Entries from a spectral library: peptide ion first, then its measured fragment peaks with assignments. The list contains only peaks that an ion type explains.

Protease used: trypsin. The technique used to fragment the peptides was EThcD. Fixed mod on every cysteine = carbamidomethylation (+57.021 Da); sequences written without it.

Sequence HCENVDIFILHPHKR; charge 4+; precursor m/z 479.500
329.686|362 = z5++,450.779|420 = y7++
475.245|306 = precursor-NH3++++,524.313|1000 = y8++
541.182|225 = b4,580.854|323 = y9++
736.915|245 = z12++,746.870|544 = c12++
755.277|437 = b6,801.436|410 = z13++
815.397|237 = c13++,879.446|489 = c14++
885.384|253 = c7,1032.452|358 = c8
1258.626|285 = c10,1259.621|353 = c10 M+1
Probability: 99%

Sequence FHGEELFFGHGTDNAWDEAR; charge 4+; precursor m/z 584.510
159.092|253 = immonium W,338.656|491 = y5++
375.199|171 = y3,490.226|829 = y4
553.911|684 = b15+++,580.007|253 = precursor-H2O++++
580.256|404 = precursor-NH3++++,615.937|512 = b16+++
628.264|302 = z11++,676.304|419 = y5
730.307|191 = z13++,738.318|186 = y13++
746.336|339 = c13++,794.844|492 = b14++
803.358|264 = c14++,803.849|198 = z14++
830.362|1000 = b15++,860.388|238 = b7
877.425|301 = c7,931.915|438 = c16++
989.427|240 = c17++,1017.938|297 = z18++
1081.514|191 = c9,1082.513|206 = c9 M+1
1086.466|443 = z19++,1089.467|690 = c19++
Probability: 99%